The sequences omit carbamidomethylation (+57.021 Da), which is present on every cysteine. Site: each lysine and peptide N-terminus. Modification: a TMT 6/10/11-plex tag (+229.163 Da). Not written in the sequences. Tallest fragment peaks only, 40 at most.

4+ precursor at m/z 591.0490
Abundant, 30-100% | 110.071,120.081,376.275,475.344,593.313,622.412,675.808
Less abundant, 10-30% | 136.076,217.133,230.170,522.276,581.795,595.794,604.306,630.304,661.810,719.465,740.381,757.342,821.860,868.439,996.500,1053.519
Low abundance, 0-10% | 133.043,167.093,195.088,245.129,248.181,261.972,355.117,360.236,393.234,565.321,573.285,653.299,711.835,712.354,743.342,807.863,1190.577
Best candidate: YEAFQQGHCYEPFVK
Confidence: 0.99
Other contenders: nothing close
Mods: only the fixed ones | Calculated mass: 2360.1665 Da | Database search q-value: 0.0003 | Protein: Seizure protein 6 homolog (SEZ6, Q53EL9) | Protein positions: 524-538 | Organism: Homo sapiens | Precursor neutral mass: 2360.167 Da | Stretches of unproven order: none
Matched peaks: 376.275 is y(1) | 475.344 is y(2) | 622.412 is y(3) | 719.465 is y(4) | 360.236 is y(4)^2 | 393.234 is b(1) | 522.276 is b(2) | 593.313 is b(3) | 740.381 is b(4) | 868.439 is b(5) | 996.500 is b(6) | 1053.519 is b(7) | 1190.577 is b(8) | 595.794 is b(8)^2 | 675.808 is b(9)^2 | 757.342 is b(10)^2 | 821.860 is b(11)^2 | 565.321 is a(3) | 167.093 is int GH-28 | 195.088 is int GH | 217.133 is int PF-28 | 245.129 is int PF | 355.117 is int GHC | 110.071 is imm. H | 120.081 is imm. F | 133.043 is imm. C(cam) | 136.076 is imm. Y | 230.170 is whole tag

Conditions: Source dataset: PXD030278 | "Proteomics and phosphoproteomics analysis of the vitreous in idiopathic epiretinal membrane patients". Sample origin: Homo sapiens. The sample: material: vitreous humor. Protein cleavage by trypsin. Fragmentation: HCD; instrument: Orbitrap Exploris 480.